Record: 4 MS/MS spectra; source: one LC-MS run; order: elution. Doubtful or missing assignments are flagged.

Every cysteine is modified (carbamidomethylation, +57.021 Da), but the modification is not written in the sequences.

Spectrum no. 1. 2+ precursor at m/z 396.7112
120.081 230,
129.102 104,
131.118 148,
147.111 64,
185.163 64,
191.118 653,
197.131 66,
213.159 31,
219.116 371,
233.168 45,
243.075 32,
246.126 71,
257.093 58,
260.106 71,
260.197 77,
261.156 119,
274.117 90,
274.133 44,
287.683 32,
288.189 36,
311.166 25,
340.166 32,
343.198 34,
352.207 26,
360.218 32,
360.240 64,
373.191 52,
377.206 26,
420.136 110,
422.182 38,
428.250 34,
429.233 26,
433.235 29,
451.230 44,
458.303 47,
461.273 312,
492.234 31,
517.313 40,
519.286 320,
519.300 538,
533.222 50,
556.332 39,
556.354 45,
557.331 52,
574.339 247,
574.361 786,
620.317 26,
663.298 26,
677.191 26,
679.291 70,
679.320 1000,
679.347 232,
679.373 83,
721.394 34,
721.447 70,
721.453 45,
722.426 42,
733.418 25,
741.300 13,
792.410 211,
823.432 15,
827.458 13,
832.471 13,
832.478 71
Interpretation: not identified

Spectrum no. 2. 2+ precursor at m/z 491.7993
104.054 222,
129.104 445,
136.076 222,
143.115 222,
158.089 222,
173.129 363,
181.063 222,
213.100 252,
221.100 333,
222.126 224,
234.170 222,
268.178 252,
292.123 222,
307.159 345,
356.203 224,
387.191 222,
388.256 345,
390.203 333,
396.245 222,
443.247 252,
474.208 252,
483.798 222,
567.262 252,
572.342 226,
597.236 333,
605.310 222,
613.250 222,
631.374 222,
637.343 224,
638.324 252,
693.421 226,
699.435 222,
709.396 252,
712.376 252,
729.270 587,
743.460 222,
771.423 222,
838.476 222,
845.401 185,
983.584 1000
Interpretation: no confident match

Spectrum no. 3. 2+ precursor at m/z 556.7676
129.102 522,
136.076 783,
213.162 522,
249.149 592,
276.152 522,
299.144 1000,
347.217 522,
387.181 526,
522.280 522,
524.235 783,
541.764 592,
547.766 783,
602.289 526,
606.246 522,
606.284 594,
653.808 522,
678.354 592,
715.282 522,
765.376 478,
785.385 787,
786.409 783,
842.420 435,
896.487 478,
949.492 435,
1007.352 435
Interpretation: no confident match

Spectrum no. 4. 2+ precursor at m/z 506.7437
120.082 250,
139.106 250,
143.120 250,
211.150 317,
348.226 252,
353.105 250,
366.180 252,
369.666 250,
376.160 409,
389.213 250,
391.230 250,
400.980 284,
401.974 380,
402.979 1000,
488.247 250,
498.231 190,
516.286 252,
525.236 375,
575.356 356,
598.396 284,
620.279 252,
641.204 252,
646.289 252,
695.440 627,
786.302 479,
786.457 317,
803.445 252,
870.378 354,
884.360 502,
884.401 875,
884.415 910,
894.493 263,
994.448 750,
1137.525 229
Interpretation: none found

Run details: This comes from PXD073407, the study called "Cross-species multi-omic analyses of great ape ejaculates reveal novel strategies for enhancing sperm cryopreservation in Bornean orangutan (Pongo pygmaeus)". Organisms in this study: Pan troglodytes and Pongo pygmaeus. Experimental condition: material: sperm cells. The enzyme used for digestion was trypsin. Measured on Orbitrap Fusion.